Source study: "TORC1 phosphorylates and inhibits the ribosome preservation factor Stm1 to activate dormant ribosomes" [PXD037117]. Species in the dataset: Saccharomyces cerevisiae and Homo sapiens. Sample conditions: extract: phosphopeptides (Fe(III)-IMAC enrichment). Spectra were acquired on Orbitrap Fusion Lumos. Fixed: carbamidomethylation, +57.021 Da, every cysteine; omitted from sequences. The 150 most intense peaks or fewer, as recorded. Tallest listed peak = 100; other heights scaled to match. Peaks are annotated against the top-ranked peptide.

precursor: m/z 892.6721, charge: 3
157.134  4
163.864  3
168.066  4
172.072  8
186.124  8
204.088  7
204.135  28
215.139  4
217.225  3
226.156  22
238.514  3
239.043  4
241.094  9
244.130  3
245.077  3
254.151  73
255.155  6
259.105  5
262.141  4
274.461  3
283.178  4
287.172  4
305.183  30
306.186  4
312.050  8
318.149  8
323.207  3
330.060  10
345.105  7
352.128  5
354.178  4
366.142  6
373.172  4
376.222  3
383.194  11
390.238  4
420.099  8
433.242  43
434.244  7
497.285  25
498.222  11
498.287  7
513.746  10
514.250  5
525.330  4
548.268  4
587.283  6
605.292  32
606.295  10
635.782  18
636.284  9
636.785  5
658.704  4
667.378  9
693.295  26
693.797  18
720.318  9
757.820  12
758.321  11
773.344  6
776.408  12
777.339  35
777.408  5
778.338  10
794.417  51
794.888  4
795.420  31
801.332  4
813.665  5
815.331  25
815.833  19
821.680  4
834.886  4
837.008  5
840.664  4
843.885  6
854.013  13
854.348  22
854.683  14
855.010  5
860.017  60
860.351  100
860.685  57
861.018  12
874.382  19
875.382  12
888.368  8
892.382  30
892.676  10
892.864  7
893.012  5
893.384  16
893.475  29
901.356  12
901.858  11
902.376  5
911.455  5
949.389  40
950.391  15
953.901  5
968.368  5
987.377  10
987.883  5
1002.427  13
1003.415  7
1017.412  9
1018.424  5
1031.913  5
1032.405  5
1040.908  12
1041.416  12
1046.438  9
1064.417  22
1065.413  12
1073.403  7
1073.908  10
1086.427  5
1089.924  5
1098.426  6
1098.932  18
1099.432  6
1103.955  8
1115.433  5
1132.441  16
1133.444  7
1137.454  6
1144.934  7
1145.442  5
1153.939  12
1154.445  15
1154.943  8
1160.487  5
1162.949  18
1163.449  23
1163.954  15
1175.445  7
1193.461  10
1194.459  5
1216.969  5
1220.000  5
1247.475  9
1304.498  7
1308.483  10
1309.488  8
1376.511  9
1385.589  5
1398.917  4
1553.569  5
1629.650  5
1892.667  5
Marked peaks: 204.14 is y2 +GK; 305.18 is y3 +T; 376.22 is y4 +A; 433.24 is y5 +G; 548.27 is y6 +D; 605.29 is y7 +G; 720.32 is y8 +D; 777.34 is y9 +G; 949.39 is y11 +GD; 1064.42 is y12 +D; 1193.46 is y13 +E; 1308.48 is y14 +D; 1040.91 is y20^2; 1098.43 is y21^2 +D; 1162.95 is y22^2 +E; 837.01 is y24^3 +AL; 239.04 is b2 +S[Phospho]A; 352.13 is b3 +L; 186.12 is y2-18; 287.17 is y3-18; 587.28 is y7-18; 1175.45 is y13-18; 1031.91 is y20-18^2; 1089.92 is y21-17^2; 1153.94 is y22-18^2; 254.15 is b3-98; 383.19 is b4-98; 498.22 is b5-98; 911.46 is b8-98; 513.75 is b9-98^2; 635.78 is b11-98^2; 1385.59 is b12-98; 693.30 is b12-98^2; 757.82 is b13-98^2; 1629.65 is b14-98; 815.33 is b14-98^2; 901.36 is b16-98^2; 987.38 is b18-98^2; 1073.40 is b20-98^2; 860.02 is precursor-98^3; 892.68 is precursor^3; 244.13 is internal-DK; 245.08 is internal-ED; 345.11 is internal-DGDG; 373.17 is internal-EDK; 255.16 is b3-98 13C; 306.19 is y3 13C; 434.24 is y5 13C; 514.25 is b9-98^2 13C; 606.30 is y7 13C; 636.28 is b11-98^2 13C; 636.79 is b11-98^2 13C2; 693.80 is b12-98^2 13C; 758.32 is b13-98^2 13C; 778.34 is y9 13C; 815.83 is b14-98^2 13C; 860.35 is precursor-98^3 13C; 860.69 is precursor-98^3 13C2; 861.02 is precursor-98^3 13C3; 893.01 is precursor^3 13C; 901.86 is b16-98^2 13C; 950.39 is y11 13C; 987.88 is b18-98^2 13C; 1032.41 is y20-18^2 13C; 1041.42 is y20^2 13C; 1065.41 is y12 13C; 1073.91 is b20-98^2 13C; 1154.45 is y22-18^2 13C; 1154.94 is y22-18^2 13C2; 1163.45 is y22^2 13C; 1163.95 is y22^2 13C2; 1194.46 is y13 13C; 1309.49 is y14 13C
Putative peptide: S[Phospho]ALEDKERDEDDEDGDGDGDGATGK - confident
Modifications: phosphorylation on S1
Residues the ladder does not order: K6-D11, G15-D16, G24-K25